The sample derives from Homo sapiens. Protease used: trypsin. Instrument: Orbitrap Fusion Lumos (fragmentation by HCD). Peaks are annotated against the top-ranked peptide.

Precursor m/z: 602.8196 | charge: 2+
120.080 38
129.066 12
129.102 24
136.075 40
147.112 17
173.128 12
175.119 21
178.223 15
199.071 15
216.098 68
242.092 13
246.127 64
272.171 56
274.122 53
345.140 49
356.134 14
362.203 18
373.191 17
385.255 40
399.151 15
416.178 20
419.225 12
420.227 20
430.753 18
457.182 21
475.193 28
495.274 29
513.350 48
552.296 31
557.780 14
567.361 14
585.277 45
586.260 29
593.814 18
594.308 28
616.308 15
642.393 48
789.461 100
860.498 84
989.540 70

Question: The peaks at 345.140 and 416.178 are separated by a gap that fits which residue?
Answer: Gap 71.038: alanine (A), residue mass 71.037.

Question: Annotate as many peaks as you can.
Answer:
175.119 → y1
272.171 → y2
385.255 → y3
513.350 → y4
642.393 → y5
789.461 → y6
860.498 → y7
430.753 → y7++
989.540 → y8
495.274 → y8++
552.296 → y9++
216.098 → b2
345.140 → b3
416.178 → b4
199.071 → b2-NH3
399.151 → b4-NH3
593.814 → p-H2O++
594.308 → p-NH3++
120.080 → Imm-F

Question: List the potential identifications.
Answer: TNEAFEKLPR
Probability: 99%

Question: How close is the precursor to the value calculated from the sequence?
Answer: Taking 602.8197 as the calculated m/z, the error equals -0.1 ppm.

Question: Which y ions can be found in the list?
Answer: y1, y2, y3, y4, y5, y6, y7, y8 and y9.

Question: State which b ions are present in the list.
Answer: b2, b3 and b4.

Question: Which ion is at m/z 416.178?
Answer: You are looking at b4 at m/z 416.178, which corresponds to the first 4 residues (TNEA), charge 1+.